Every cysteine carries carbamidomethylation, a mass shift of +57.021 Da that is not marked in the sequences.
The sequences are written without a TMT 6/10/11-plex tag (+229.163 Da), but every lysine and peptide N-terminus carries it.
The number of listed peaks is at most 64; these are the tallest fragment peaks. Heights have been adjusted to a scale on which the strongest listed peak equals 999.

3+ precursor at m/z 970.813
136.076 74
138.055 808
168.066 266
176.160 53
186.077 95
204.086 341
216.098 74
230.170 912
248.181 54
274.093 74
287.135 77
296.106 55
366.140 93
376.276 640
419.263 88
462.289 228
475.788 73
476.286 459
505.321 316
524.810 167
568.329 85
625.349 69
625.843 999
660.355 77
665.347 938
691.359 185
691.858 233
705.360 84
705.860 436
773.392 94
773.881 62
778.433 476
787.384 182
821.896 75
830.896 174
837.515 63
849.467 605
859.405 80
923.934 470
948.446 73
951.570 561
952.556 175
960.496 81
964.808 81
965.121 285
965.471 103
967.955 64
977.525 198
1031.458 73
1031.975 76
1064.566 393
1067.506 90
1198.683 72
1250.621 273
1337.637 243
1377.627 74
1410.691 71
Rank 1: KYSNPSN(deam)CYSGESQAICEK
Reliability: 98%
Calculated monoisotopic mass: 2909.4144 Da | Intensity explained: 72% | Bond coverage: 16 of 18 | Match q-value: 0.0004
Peak annotations:
136.08  imm. Y
216.10  int. SQ
230.17  tag ion
287.14  int. SQA
376.28  y1
419.26  b3++
476.29  b4++
505.32  y2
524.81  b5++
568.33  b6++
625.84  b7++
665.35  y3
705.86  b8++
778.43  y4
787.38  b9++
821.90  b10-H2O++
830.90  b10++
837.52  b3
849.47  y5
859.41  b11++
923.93  b12++
951.57  b4
960.50  y6-NH3
964.81  precursor-H2O+++
965.12  precursor-NH3+++
977.53  y6
1064.57  y7
1250.62  y9
1337.64  y10
1410.69  b8

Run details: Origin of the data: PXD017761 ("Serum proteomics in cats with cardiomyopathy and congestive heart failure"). This sample is of Felis catus origin. Sample details: material: serum. Protease: trypsin. MS instrument: Q Exactive.